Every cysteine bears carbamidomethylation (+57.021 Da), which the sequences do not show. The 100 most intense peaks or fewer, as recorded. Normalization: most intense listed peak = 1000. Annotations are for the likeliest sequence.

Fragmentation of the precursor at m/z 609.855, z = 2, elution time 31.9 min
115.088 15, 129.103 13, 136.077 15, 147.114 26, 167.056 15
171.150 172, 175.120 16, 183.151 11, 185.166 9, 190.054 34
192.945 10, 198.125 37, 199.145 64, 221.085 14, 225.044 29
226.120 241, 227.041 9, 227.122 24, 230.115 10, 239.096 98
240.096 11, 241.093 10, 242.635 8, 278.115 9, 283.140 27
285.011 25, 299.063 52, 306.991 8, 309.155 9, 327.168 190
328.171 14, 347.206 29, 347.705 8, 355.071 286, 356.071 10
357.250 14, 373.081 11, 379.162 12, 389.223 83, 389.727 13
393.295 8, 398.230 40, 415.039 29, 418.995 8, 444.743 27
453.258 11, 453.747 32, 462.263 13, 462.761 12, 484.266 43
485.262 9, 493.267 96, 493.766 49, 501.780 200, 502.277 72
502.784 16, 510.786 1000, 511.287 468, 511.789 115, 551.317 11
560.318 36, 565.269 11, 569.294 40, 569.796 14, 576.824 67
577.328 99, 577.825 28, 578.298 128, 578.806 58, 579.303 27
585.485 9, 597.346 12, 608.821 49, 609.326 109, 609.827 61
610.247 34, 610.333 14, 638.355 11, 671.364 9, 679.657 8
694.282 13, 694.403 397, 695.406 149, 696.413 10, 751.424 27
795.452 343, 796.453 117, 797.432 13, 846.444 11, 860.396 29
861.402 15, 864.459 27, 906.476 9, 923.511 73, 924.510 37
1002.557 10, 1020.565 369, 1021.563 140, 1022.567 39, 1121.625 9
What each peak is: y9++ = 510.786 | y9++ isotope = 511.287 | y6 = 694.403 | y9 = 1020.565 | y7 = 795.452 | PQ internal = 226.120 | y9-H2O++ = 501.780 | PQT internal = 327.168 | a2 = 171.150 | y6 isotope = 695.406 | y9 isotope = 1021.563 | y7 isotope = 796.453 | y9++ 2nd isotope = 511.789 | y7-H2O++ = 389.223 | y8 = 923.511 | y9-H2O++ isotope = 502.277 | b2 = 199.145 | y4 = 484.266 | y7++ = 398.230 | y9 2nd isotope = 1022.567 | PQ-CO internal = 198.125 | y8 isotope = 924.510 | y10++ = 560.318 | y8-NH3++ = 453.747 | y3 = 347.206 | PQ internal isotope = 227.122 | y1 = 175.120 | PQT internal isotope = 328.171 | y7-H2O++ isotope = 389.727 | y8++ = 462.263 | y8++ isotope = 462.761 | y5 = 597.346 | y10-H2O++ = 551.317 | y8-H2O++ = 453.258 | QT internal = 230.115 | y6 2nd isotope = 696.413 | y9-H2O = 1002.557 | PQT-H2O internal = 309.155 | y8-NH3 = 906.476
Putative peptide: VVPQTPLHTAR [0.99]
Mods: none; Chemical formula: C54H91N17O15; Calculated mass: 1217.6881 Da; Species: Homo sapiens; Order taken from the database: T9-A10

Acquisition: Sample source (organism): Homo sapiens. Fragmentation used: HCD.